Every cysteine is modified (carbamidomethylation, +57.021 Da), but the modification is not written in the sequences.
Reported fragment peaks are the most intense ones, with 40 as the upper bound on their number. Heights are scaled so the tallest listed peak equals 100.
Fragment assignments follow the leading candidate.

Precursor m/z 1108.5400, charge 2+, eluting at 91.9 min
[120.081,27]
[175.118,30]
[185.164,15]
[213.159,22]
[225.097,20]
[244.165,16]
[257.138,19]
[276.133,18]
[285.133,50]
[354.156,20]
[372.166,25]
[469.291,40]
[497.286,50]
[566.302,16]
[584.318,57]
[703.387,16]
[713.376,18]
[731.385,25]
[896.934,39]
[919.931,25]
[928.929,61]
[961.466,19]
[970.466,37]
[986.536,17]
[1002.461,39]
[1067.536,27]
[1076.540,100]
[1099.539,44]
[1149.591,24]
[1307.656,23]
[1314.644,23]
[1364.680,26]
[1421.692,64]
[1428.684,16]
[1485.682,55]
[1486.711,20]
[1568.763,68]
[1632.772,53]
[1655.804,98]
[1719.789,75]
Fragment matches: {"1076.540": "precursor-CH4SO(2+)", "1655.804": "y17-CH4SO", "1719.789": "y17", "1568.763": "y16-CH4SO", "1421.692": "y15-CH4SO", "928.929": "y18(2+)", "584.318": "b5", "1485.682": "y15", "1632.772": "y16", "497.286": "b4", "285.133": "int. FH", "1099.539": "precursor-H2O(2+)", "469.291": "a4", "1002.461": "y19(2+)", "896.934": "y18-CH4SO(2+)", "970.466": "y19-CH4SO(2+)", "175.118": "y1", "120.081": "immonium F", "1364.680": "y14-CH4SO", "372.166": "int. FHS", "919.931": "y18-H2O(2+)", "731.385": "b6", "1149.591": "y11-CH4SO", "1307.656": "y13-CH4SO", "1314.644": "y12", "213.159": "b2", "354.156": "int. FHS-H2O", "225.097": "int. HS", "257.138": "int. FH-CO", "713.376": "b6-H2O", "566.302": "b5-H2O", "703.387": "a6", "1428.684": "y14", "185.164": "a2"}
Proposed sequence: LVFHSFGGGTGSGFTSLLM(+15.99)ER 90%
Mods: oxidation on M19; Error: -3.5 ppm; Explained intensity: 92%; Cleavages seen: 8 of 20

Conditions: Taxon: Homo sapiens. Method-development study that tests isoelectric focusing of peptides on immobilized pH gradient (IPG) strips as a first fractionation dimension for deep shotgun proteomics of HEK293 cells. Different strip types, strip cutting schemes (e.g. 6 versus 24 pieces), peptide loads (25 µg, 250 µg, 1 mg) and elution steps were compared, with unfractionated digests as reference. The sample: run type: fraction series; strain: HEK293; material: cells; dose: 1 mg peptide; fraction: 04. The spectra were recorded with HCD fragmentation.